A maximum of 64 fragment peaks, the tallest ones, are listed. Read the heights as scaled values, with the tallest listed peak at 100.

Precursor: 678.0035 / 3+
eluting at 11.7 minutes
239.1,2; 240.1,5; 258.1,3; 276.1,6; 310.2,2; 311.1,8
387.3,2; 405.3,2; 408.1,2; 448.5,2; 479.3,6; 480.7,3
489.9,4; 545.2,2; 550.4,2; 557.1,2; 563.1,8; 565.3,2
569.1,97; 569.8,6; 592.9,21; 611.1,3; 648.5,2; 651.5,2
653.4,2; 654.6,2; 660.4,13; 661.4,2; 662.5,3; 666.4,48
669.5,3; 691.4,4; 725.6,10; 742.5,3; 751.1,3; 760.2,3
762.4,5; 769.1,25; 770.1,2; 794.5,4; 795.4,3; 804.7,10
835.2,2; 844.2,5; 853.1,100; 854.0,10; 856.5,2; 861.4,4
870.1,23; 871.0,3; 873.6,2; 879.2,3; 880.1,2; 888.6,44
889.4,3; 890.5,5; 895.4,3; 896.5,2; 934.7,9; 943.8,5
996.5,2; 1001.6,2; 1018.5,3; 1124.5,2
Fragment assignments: 276.1 [y(2)]; 691.4 [y(6)]; 762.4 [y(7)]; 890.5 [y(8)]; 1018.5 [y(9)]; 611.1 [y(11) 2+]; 725.6 [y(13) 2+]; 769.1 [y(14) 2+]; 804.7 [y(15) 2+]; 853.1 [y(16) 2+]; 569.1 [y(16) 3+]; 888.6 [y(17) 2+]; 592.9 [y(17) 3+]; 239.1 [b(2)-H2O]; 240.1 [b(2)-NH3]; 310.2 [b(3)-H2O]; 479.3 [b(5)-NH3]; 565.3 [b(6)-H2O]; 794.5 [b(8)-H2O]; 895.4 [b(9)-H2O]; 870.1 [b(17)-H2O 2+]; 934.7 [b(18)-H2O 2+]; 896.5 [b(9)-H2O 13C]
Best candidate: QQAPASTQTTQQASAKEEK
Est. probability: 99%
PTMs: none
Chemical formula: C82H138N26O34
Calculated mass: 2030.9869 Da
Share of listed intensity explained: 68%
Bond coverage: 11 of 18
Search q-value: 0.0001
Source protein: Dihydrolipoyllysine-residue succinyltransferase component of 2-oxoglutarate dehydrogenase complex (sucB, A0A0H3K835)
Precursor neutral mass: 2030.989 Da

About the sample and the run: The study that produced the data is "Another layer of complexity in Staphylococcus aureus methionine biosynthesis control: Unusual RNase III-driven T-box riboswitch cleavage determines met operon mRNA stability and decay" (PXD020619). Sample origin: Staphylococcus aureus subsp. aureus str. Newman. The digesting enzyme was trypsin. Peptides were fragmented with CID. Fragment m/z values are accurate only to about 0.5.